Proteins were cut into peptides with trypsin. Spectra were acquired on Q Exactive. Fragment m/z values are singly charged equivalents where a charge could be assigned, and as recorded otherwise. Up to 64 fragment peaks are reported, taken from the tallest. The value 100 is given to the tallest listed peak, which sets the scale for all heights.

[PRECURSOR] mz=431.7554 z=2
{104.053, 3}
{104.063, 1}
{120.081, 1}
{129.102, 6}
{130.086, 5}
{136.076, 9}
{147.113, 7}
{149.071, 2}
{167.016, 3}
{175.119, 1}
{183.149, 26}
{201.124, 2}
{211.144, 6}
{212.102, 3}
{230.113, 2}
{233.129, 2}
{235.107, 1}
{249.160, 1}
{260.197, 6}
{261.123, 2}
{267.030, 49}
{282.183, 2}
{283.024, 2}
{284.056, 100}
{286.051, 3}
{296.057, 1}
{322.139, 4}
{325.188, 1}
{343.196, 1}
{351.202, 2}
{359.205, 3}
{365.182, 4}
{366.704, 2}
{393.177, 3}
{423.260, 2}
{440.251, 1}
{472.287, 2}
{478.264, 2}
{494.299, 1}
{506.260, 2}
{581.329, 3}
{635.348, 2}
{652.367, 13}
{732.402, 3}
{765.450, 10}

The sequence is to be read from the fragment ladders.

Precursor m/z 431.7554, charge 2+, neutral mass 861.496 Da.

The y-ion series, read from the C-terminus, with a start of 19.018 (water plus a proton):
y1 147.113: +128.095 = K
y2 260.197: +113.084 = L/I
y3 423.260: +163.063 = Y
y4 494.299: +71.039 = A
y5 581.329: +87.030 = S
y6 652.367: +71.038 = A
y7 765.450: +113.083 = L/I
What remains between the final y ion and the whole peptide (MH+)? 97.05 = P

b fragments, read from the N-terminus, starting with one proton (1.007):
b2 211.144: +210.137 = possibly L/I + P (order not shown)
b3 282.183: +71.039 = A
b5 440.251: +158.068 = possibly A + S, or G + T (order not shown)
From the last b ion to the whole peptide (MH+ - H2O): 404.24 = a gap, left open

The matched peptide is PLASAYLK, calculated mass 861.496 Da. Caveat: nothing in these steps tells L from I.

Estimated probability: 99%
Assignments: 183.149 (a2) | 652.367 (y6) | 765.450 (y7) | 136.076 (Y immonium) | 147.113 (y1) | 211.144 (b2) | 129.102 (y1-H2O) | 260.197 (y2) | 130.086 (y1-NH3) | 322.139 (internal SAY) | 581.329 (y5) | 393.177 (internal ASAY) | 212.102 (internal ASA-H2O) | 282.183 (b3) | 230.113 (internal ASA) | 423.260 (y3) | 351.202 (b4-H2O) | 343.196 (internal LASA) | 494.299 (y4) | 440.251 (b5)